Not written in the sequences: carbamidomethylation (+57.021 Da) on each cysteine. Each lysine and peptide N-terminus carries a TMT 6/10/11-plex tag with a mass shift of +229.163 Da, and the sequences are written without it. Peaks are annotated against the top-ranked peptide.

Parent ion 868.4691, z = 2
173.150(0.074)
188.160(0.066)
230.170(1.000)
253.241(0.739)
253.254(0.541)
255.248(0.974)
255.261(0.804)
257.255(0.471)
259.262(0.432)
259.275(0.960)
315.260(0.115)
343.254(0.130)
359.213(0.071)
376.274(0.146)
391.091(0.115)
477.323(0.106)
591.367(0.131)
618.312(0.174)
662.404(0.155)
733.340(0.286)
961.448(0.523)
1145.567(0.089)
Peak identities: tag ion at 230.170, a1 at 315.260, b1 at 343.254, y1 at 376.274, internal-CDD at 391.091, y2 at 477.323, y3 at 591.367, b3 at 618.312, y4 at 662.404, b4 at 733.340, b6 at 961.448, b8 at 1145.567
Match: LCDDIDIANTK
Estimated probability: 99%
Elemental formula: C68[13C]8H128N16[15N]2O25S
Error: +0.5 ppm
Bond coverage: 8 of 10
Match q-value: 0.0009
Stretches of unproven order: C2-D3, I5-D6

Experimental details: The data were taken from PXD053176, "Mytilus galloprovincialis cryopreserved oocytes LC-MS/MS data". Species of origin: Mytilus galloprovincialis. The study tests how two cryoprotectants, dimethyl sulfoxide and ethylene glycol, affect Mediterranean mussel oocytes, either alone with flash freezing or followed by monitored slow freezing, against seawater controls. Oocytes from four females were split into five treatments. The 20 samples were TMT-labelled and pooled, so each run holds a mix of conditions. Sample details: material: oocytes; multiplexed conditions: seawater control, DMSO 1.5 M, ethylene glycol 1.5 M, each cryoprotectant with flash freezing or monitored slow freezing; fraction: 3. The digesting enzyme was trypsin. Acquisition instrument: LTQ Orbitrap Elite.